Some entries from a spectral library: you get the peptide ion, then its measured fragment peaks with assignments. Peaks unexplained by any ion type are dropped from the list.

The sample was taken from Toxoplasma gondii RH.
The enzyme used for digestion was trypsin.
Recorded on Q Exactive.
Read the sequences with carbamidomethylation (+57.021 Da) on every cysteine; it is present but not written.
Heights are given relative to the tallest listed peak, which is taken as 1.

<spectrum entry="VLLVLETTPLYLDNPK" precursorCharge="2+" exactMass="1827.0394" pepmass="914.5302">
<x>129.103 136.076 147.113 183.149 185.165 199.181 211.145 213.160 215.138 226.155 227.176 243.135 244.166 312.193 326.245 341.183 342.202 358.209 374.211 397.318 425.311 439.328 455.287 456.209 473.237 487.293 586.322 602.322 716.361 749.383 862.461 941.502 942.494 959.523 1060.573 1161.617 1290.662 1403.748 1502.817</x>
<intensity>0.03 0.05 0.04 0.02 0.44 0.02 0.04 1.00 0.01 0.02 0.10 0.05 0.09 0.01 0.75 0.04 0.07 0.15 0.06 0.13 0.15 0.07 0.08 0.04 0.12 0.02 0.12 0.11 0.07 0.16 0.02 0.02 0.06 0.54 0.15 0.26 0.20 0.26 0.07</intensity>
<ann>"y1-H2O" "imm(Y)" "y1" "int(PL-CO)" "a2" "int(LL-CO)" "int(PL)" "b2" "int(LE-CO)" "y2-H2O" "int(LL)" "int(LE)" "y2" "int(TPL)" "b3" "y3-NH3" "int(VLE)" "y3" "int(PLY)" "a4" "b4" "int(LLVL)" "int(LVLE)" "y4-NH3" "y4" "int(PLYL)" "y5" "int(PLYLD)" "int(PLYLDN)" "y6" "y7" "y8-H2O" "y8-NH3" "y8" "y9" "y10" "y11" "y12" "y13"</ann>
</spectrum>
Probability correct: 99%